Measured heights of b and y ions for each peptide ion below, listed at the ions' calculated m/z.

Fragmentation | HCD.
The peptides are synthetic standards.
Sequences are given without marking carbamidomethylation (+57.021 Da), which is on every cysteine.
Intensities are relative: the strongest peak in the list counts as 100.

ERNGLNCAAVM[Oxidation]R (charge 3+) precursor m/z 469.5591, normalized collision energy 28
175.119	10	y1
211.115	5	y3^2
246.634	5	y4^2
286.151	2	b2
322.154	17	y2
342.675	7	b6^2
362.167	9	y6^2
419.189	2	y7^2
421.223	41	y3
422.690	19	b7^2
457.215	13	b4
492.260	100	y4
561.263	1	y10^2
563.297	45	y5
570.299	29	b5
639.314	2	y11^2
684.342	29	b6
723.328	15	y6
837.371	5	y7
844.373	5	b7
915.410	4	b8
986.447	2	b9

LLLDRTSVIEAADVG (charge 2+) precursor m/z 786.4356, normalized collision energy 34
175.108	23	y2
227.175	37	b2
290.135	3	y3
361.172	2	y4
400.237	3	b7^2
449.771	13	b8^2
506.314	13	b9^2
570.835	33	b10^2
606.353	10	b11^2
611.388	9	b5
712.435	4	b6
799.467	17	b7
898.536	100	b8
1011.620	78	b9
1140.662	62	b10
1211.699	17	b11
1282.737	13	b12
1345.696	4	y13
1397.763	79	b13

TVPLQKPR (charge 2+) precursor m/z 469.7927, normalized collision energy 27
201.123	9	b2
264.666	1	y4^2
272.172	1	y2
298.176	1	b3
321.208	1	y5^2
369.735	100	y6^2
400.267	1	y3
419.269	1	y7^2
528.325	6	y4
641.409	3	y5
738.462	36	y6

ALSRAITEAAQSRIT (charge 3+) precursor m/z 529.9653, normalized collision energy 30
120.066	28	y1
185.128	14	b2
233.150	4	y2
250.153	1	b5^2
302.674	12	y5^2
306.695	3	b6^2
338.193	7	y6^2
357.219	7	b7^2
373.711	1	y7^2
389.251	9	y3
421.740	19	b8^2
428.262	4	b4
457.259	17	b9^2
476.283	71	y4
492.777	4	b10^2
499.299	7	b5
604.341	100	y5
612.383	29	b6
675.378	69	y6
678.373	31	b13^2
702.384	37	y13^2
713.430	18	b7
734.915	11	b14^2
746.416	35	y7
758.926	3	y14^2
842.473	55	b8
875.458	10	y8
913.510	35	b9
976.506	4	y9
984.547	12	b10

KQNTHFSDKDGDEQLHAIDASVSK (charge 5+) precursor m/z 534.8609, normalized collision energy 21
147.113	13	y1
234.145	15	y2
305.159	55	b5^2
333.213	4	y3
378.693	15	b6^2
395.719	13	y8^2
401.191	14	b10^3
420.245	7	y4
422.209	5	b7^2
458.541	26	b12^3
479.723	8	b8^2
491.282	19	y5
520.790	6	y10^2
543.770	17	b9^2
584.820	6	y11^2
606.309	65	y6
609.310	11	b5
609.962	6	y17^3
627.622	34	b16^3
638.973	45	y18^3
649.341	28	y12^2
651.301	24	b17^3
687.996	100	y19^3
688.996	24	b18^3
706.854	10	y13^2
719.393	32	y7
735.365	15	y14^2
751.017	11	b20^3
780.028	28	b21^3
790.430	27	y8
792.879	6	y15^2
872.400	9	b15^2

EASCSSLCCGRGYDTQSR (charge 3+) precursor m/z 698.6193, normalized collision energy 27
175.119	5	y1
201.087	7	b2
288.119	4	b3
491.257	11	y4
520.249	8	y9^2
600.265	14	y10^2
680.280	44	y11^2
736.822	21	y12^2
780.338	65	y13^2
823.854	100	y14^2
903.869	28	y15^2
947.385	56	y16^2

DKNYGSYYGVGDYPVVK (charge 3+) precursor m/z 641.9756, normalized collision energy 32
147.113	14	y1
173.128	1	y3^2
221.655	1	y4^2
244.129	5	b2
246.181	16	y2
261.121	3	b4^2
345.250	2	y3
358.172	3	b3
438.745	3	y8^2
442.302	53	y4
496.211	1	b8^2
521.235	5	b4
524.722	1	b9^2
548.787	1	y10^2
578.257	5	b5
605.366	48	y5
665.289	10	b6
720.393	14	y6
777.414	100	y7
828.352	23	b7
876.483	11	y8
933.504	35	y9
991.416	2	b8
1048.437	16	b9
1096.567	4	y10
1147.505	1	b10

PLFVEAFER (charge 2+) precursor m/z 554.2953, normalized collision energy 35
175.119	24	y1
211.144	75	b2
304.162	2	y2
358.213	22	b3
451.230	5	y3
522.267	21	y4
651.310	38	y5
750.378	43	y6
897.446	100	y7
1010.531	27	y8

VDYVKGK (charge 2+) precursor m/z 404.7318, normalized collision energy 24
147.113	37	y1
204.134	7	y2
215.103	47	b2
297.684	18	y5^2
332.229	23	y3
355.198	17	y6^2
378.166	13	b3
431.298	23	y4
594.361	88	y5
709.388	100	y6

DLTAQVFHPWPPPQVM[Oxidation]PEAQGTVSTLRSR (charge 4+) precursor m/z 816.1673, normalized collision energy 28
175.119	19	y1
229.118	72	b2
262.151	7	y2
330.166	24	b3
401.203	5	b4
529.262	7	b5
588.328	17	y11^2
624.991	11	y17^3
628.330	7	b6
646.825	5	b11^2
652.849	6	y12^2
657.342	45	y18^3
689.693	100	y19^3
695.351	5	b12^2
701.376	99	y13^2
774.894	26	y14^2
775.398	29	b7
807.907	80	b14^2
824.428	49	y15^2
888.457	10	y16^2
911.802	8	y24^3
912.457	26	b8
936.983	59	y17^2
954.489	34	y25^3
978.168	28	y26^3
985.510	48	y18^2
1009.510	7	b9
1011.850	42	y27^3
1034.036	69	y19^2
1127.076	9	y20^2
1175.602	69	y21^2
1195.589	28	b10
1292.642	7	b11

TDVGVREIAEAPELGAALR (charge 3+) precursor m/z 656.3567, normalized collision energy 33
175.119	8	y1
217.082	16	b2
288.203	2	y2
316.150	3	b3
359.240	4	y3
373.172	1	b4
379.196	1	b7^2
413.743	47	y8^2
430.277	7	y4
435.738	2	b8^2
449.261	4	y9^2
471.256	3	b9^2
487.299	55	y5
535.777	3	b10^2
571.296	1	b11^2
600.383	50	y6
619.822	1	b12^2
628.341	2	b6
670.364	1	y13^2
729.425	28	y7
748.415	3	y14^2
757.384	9	b7
797.949	2	y15^2
826.460	100	y16^2
826.478	100	y8
870.468	8	b8
875.994	12	y17^2
897.515	11	y9
933.508	1	y18^2
941.505	15	b9
1026.558	5	y10
1070.548	39	b10
1097.595	3	y11
1141.585	41	b11
1367.680	4	b13